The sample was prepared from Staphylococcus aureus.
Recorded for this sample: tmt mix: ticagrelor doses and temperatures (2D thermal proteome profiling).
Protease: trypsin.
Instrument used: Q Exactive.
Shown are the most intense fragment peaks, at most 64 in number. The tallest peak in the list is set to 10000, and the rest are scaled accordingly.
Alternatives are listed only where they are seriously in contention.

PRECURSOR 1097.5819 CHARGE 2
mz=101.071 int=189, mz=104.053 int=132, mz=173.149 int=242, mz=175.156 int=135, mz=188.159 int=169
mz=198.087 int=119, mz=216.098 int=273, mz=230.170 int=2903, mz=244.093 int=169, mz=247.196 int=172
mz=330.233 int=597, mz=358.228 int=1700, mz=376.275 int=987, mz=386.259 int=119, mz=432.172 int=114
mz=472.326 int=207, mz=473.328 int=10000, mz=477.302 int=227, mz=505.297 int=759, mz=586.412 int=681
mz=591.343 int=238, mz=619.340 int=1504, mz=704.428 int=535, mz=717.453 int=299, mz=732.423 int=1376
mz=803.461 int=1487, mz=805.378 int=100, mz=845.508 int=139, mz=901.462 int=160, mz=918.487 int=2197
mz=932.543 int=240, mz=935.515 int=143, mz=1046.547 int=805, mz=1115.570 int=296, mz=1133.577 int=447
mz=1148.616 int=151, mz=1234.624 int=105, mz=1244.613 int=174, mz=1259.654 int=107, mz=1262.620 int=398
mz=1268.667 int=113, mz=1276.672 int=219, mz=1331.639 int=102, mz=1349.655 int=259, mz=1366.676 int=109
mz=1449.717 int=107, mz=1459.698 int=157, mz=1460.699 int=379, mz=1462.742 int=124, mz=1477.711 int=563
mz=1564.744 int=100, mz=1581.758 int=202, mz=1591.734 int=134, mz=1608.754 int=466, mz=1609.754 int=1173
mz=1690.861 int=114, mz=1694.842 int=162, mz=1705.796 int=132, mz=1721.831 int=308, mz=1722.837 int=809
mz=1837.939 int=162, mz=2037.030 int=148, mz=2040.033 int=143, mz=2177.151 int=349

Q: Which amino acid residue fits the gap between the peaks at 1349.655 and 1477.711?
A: The spacing comes out at 128.056. That corresponds to glutamine (Q), residue mass 128.059.

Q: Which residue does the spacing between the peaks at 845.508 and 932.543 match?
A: That is a gap of 87.035, so it matches serine (S) (residue mass 87.032).

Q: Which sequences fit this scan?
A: (tmt)-QFNLADQSESQMIPK(tmt)
Est. probability: 99%

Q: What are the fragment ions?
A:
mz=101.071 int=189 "Imm-Q", mz=104.053 int=132 "Imm-M", mz=173.149 int=242 "?", mz=175.156 int=135 "?", mz=188.159 int=169 "?"
mz=198.087 int=119 "int QS-H2O", mz=216.098 int=273 "int QS", mz=230.170 int=2903 "intact tag", mz=244.093 int=169 "int DQ", mz=247.196 int=172 "?"
mz=330.233 int=597 "a1", mz=358.228 int=1700 "b1", mz=376.275 int=987 "y1", mz=386.259 int=119 "?", mz=432.172 int=114 "int QSES"
mz=472.326 int=207 "?", mz=473.328 int=10000 "y2", mz=477.302 int=227 "a2", mz=505.297 int=759 "b2", mz=586.412 int=681 "y3"
mz=591.343 int=238 "a3", mz=619.340 int=1504 "b3", mz=704.428 int=535 "a4", mz=717.453 int=299 "y4", mz=732.423 int=1376 "b4"
mz=803.461 int=1487 "b5", mz=805.378 int=100 "?", mz=845.508 int=139 "y5", mz=901.462 int=160 "b6-NH3", mz=918.487 int=2197 "b6"
mz=932.543 int=240 "y6", mz=935.515 int=143 "?", mz=1046.547 int=805 "b7", mz=1115.570 int=296 "b8-H2O", mz=1133.577 int=447 "b8"
mz=1148.616 int=151 "y8", mz=1234.624 int=105 "a9", mz=1244.613 int=174 "b9-H2O", mz=1259.654 int=107 "y9-NH3", mz=1262.620 int=398 "b9"
mz=1268.667 int=113 "?", mz=1276.672 int=219 "y9", mz=1331.639 int=102 "b10-H2O", mz=1349.655 int=259 "b10", mz=1366.676 int=109 "?"
mz=1449.717 int=107 "a11", mz=1459.698 int=157 "b11-H2O", mz=1460.699 int=379 "?", mz=1462.742 int=124 "y11", mz=1477.711 int=563 "b11"
mz=1564.744 int=100 "?", mz=1581.758 int=202 "?", mz=1591.734 int=134 "b12-NH3", mz=1608.754 int=466 "b12", mz=1609.754 int=1173 "?"
mz=1690.861 int=114 "?", mz=1694.842 int=162 "?", mz=1705.796 int=132 "?", mz=1721.831 int=308 "b13", mz=1722.837 int=809 "?"
mz=1837.939 int=162 "?", mz=2037.030 int=148 "?", mz=2040.033 int=143 "?", mz=2177.151 int=349 "?"

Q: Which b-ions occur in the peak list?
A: b1, b2, b3, b4, b5, b6, b7, b8, b9, b10, b11, b12 and b13.

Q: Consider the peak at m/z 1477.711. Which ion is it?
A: Identity of m/z 1477.711: b11 - the first 11 residues (QFNLADQSESQ), charge 1+.